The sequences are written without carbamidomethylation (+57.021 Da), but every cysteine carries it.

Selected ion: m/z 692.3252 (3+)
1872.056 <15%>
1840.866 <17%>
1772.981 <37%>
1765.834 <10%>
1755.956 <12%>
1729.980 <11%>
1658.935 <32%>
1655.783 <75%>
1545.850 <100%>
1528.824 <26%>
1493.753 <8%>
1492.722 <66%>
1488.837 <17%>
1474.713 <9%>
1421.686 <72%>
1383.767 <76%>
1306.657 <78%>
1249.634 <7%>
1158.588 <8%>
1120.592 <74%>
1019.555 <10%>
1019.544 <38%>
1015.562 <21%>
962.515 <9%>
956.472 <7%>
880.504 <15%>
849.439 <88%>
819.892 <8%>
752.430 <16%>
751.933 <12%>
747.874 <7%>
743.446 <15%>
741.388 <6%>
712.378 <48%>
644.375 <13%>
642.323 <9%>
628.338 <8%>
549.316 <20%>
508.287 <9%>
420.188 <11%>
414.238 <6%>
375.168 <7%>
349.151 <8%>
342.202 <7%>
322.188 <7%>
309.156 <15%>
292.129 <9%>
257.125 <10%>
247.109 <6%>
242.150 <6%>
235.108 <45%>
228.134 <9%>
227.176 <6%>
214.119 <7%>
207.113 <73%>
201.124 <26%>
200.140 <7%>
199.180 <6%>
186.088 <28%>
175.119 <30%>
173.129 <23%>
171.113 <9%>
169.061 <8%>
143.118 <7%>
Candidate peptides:
1. YAGQYADGETGLHYNLFR	firm
Theoretical neutral mass: 2073.9545 Da | Intensity explained: 58% | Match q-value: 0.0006 | Measured neutral mass: 2073.954 Da
Ions assigned:
mz,ion
143.118,internal GL-CO
171.113,internal GL
175.119,y1
186.088,internal GQ
200.140,internal NL-CO
207.113,a2
228.134,internal NL
235.108,b2
257.125,internal AGQ
292.129,b3
322.188,y2
349.151,internal GQY
420.188,b4
549.316,y4
712.378,y5
849.439,y6
962.515,y7
1019.544,y8
1120.592,y9
1249.634,y10
1306.657,y11
1421.686,y12
1474.713,y13-H2O
1492.722,y13
1655.783,y14
1765.834,y15-H2O
1840.866,y16

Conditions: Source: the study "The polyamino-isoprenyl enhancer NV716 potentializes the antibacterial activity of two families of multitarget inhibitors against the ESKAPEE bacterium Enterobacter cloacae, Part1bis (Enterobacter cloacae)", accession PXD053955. Biological source: Enterobacter cloacae. Sample details: strain: ATCC 23355; material: cell lysate; extract: streptavidin enrichment of click-labelled proteins. Enzymatic digestion was performed using trypsin. Instrument = Q Exactive Plus. The peak lists were processed by MaxQuant, which moves fragments of known charge to their 1+ m/z.